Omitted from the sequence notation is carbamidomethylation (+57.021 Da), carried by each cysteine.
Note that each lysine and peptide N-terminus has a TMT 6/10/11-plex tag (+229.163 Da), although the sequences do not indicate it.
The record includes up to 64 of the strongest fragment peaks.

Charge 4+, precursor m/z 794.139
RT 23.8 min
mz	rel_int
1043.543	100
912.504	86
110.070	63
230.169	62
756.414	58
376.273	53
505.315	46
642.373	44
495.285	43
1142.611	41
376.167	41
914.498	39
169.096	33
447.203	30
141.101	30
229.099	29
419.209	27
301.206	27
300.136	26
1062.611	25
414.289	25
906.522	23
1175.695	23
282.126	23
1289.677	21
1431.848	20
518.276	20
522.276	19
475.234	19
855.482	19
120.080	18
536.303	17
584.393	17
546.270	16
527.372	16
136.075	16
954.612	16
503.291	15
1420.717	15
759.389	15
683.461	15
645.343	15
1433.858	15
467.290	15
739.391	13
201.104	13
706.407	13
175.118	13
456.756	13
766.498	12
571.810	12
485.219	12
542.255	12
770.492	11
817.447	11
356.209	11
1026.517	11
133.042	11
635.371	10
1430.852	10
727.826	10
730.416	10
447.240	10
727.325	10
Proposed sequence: AGHPFM(+15.99)WN(+0.98)EHLGYVLTCPSNLGTGLR - 65% or AGHPFMW(+15.99)N(+0.98)EHLGYVLTCPSNLGTGLR - 10% or AGHPFMWN(+0.98)EH(+15.99)LGYVLTCPSNLGTGLR - 10% or something unlisted - 15%
Same sequence; the site is what is uncertain.
Measured neutral mass: 3172.527 Da
Interpreted peaks for the first candidate: Imm-H (110.070), intact tag (230.169), b3 (495.285), y9 (914.498), b1 (301.206), Imm-F (120.080), Imm-Y (136.075), y5 (503.291), a3 (467.290), y1 (175.118), b10^3+ (485.219), y8 (817.447), Imm-C(cam) (133.042), b10^2+ iso1 (727.826), y7 (730.416), b10^2+ (727.325)

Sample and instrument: Peptides were produced with trypsin as the protease. Precursors were fragmented using HCD.